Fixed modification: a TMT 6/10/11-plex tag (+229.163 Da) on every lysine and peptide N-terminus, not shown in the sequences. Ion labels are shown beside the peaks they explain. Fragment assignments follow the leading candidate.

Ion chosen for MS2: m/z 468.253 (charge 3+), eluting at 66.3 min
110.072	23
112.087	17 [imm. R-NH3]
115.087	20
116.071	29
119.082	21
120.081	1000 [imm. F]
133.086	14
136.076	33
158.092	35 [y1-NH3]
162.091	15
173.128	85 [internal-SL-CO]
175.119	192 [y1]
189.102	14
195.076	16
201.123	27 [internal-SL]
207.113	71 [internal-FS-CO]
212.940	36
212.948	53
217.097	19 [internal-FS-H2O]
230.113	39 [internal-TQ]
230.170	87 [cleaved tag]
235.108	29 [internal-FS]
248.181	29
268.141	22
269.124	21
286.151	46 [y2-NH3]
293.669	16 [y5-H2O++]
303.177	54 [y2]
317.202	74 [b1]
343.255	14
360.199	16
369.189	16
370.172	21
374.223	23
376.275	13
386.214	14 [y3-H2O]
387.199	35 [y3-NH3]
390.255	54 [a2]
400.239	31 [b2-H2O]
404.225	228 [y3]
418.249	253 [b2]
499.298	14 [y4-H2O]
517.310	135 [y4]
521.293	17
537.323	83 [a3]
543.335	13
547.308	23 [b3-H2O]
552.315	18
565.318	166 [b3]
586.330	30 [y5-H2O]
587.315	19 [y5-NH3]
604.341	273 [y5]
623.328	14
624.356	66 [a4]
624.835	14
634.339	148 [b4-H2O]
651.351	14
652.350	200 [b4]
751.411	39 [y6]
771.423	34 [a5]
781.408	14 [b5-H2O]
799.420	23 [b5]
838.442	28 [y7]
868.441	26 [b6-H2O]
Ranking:
#1 STFSFSLTQR (very high, 99%)
Mods: only the fixed ones | Chemical formula: C60[13C]4H100N15[15N]O19 | Intensity explained: 87% | Backbone bonds with an ion: 9 of 9 | Protein: Proline rich 33 (PRR33, A0A3Q2HTQ2) | Location: 211-220 | Taxon: Equus caballus | Measured neutral mass: 1401.737 Da

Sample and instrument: The sample was taken from Equus caballus. Sample conditions: strain: Warmblood; material: gluteus medius muscle; mixed groups: myofibrillar myopathy and control horses in one TMT10 set; extract: RIPA buffer protein extract, tryptic peptides. Digestion was done with trypsin. The spectra were recorded on Q Exactive HF.